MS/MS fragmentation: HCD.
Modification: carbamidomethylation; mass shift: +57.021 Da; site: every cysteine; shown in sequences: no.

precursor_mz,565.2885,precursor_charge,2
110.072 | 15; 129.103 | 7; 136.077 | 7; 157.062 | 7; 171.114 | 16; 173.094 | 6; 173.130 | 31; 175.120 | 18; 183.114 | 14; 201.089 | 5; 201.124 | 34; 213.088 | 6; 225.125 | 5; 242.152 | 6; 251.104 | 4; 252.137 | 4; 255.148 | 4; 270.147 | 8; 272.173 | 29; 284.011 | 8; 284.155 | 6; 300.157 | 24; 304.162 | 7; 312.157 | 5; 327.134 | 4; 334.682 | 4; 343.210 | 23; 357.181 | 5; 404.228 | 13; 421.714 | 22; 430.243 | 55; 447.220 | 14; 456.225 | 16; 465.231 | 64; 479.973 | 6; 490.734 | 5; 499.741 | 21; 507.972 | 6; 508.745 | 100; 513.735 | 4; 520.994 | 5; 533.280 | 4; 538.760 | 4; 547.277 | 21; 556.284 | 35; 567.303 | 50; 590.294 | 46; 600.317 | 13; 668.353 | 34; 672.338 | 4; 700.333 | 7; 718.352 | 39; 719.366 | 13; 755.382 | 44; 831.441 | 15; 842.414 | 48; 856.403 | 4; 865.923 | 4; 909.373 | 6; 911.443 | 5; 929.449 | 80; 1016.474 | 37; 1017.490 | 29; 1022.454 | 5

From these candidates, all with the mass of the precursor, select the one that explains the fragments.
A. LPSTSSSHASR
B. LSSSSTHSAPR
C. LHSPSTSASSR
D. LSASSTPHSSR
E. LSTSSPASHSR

B
b and y ions matched to peaks: 3 for A, 17 for B, 4 for C, 7 for D and 6 for E.

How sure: very high
Fragment ions: imm H = 110.072, a2+ = 173.130, y1+ = 175.120, b2-H2O+ = 183.114, b2+ = 201.124, y2-NH3+ = 255.148, b3-H2O+ = 270.147, y2+ = 272.173, y5++ = 284.155, y6++ = 334.682, y3+ = 343.210, b4-H2O+ = 357.181, y8++ = 421.714, y4+ = 430.243, y9-H2O++ = 456.225, y9++ = 465.231, y10-H2O++ = 499.741, y10++ = 508.745, precursor-H2O++ = 556.284, y5+ = 567.303, y6+ = 668.353, a7+ = 672.338, b7+ = 700.333, y7+ = 755.382, y8+ = 842.414, y9-H2O+ = 911.443, y9+ = 929.449, y10+ = 1016.474
Probable co-eluting peptide: LGELQGEAASR/2 at m/z 565.80, with b2+ = 171.114, b3+ = 300.157, y4+ = 404.228, y6+ = 590.294, y7+ = 718.352, y8+ = 831.441